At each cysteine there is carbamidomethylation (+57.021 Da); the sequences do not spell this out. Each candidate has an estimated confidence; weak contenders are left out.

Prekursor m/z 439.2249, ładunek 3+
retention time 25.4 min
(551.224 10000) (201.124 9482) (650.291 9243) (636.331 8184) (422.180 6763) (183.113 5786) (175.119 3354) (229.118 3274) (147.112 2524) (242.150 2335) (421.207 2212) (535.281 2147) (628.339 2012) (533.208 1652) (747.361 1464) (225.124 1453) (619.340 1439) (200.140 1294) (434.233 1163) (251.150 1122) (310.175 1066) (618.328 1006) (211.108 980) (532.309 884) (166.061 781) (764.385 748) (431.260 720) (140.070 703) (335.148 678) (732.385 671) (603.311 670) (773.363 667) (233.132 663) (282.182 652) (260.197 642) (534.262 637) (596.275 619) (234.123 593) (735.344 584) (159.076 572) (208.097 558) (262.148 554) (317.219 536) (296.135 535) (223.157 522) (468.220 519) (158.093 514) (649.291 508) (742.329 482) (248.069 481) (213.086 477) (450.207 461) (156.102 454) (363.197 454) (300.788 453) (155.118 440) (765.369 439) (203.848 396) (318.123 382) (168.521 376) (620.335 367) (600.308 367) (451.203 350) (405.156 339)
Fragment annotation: 147.11 [y1 +K], 260.20 [y2 +L], 317.22 [y3 +G], 431.26 [y4 +N], 532.31 [y5 +T], 619.34 [y6 +S], 310.18 [y6(2+)], 159.08 [b2 +TG], 296.14 [b3 +H], 468.22 [b5 +TA], 596.28 [b7 +AG], 450.21 [b5-18]
ID: TGHTAAGTSTNGLK (probable)
Precursor error: +0.1 ppm
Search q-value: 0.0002
Taxon: Rattus norvegicus
Measured neutral mass: 1314.653 Da
Order not shown by the fragments: T1-G2, T4-A5, A6-G7
Another precursor seems to contribute: LQTTATSR/2 at m/z 439.24, with 175.12 [y1], 242.15 [b2], 262.15 [y2], 363.20 [y3], 434.23 [y4], 535.28 [y5], 636.33 [y6], 764.39 [y7]

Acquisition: The sample originates from Rattus norvegicus. Conditions of this sample: strain: Sprague-Dawley; material: liver; treatment: none (standard diet alone); dose: 0 mg/kg body weight; medium: standard diet; time: 12 weeks. Digestion was done with trypsin. Setup: Q Exactive, HCD.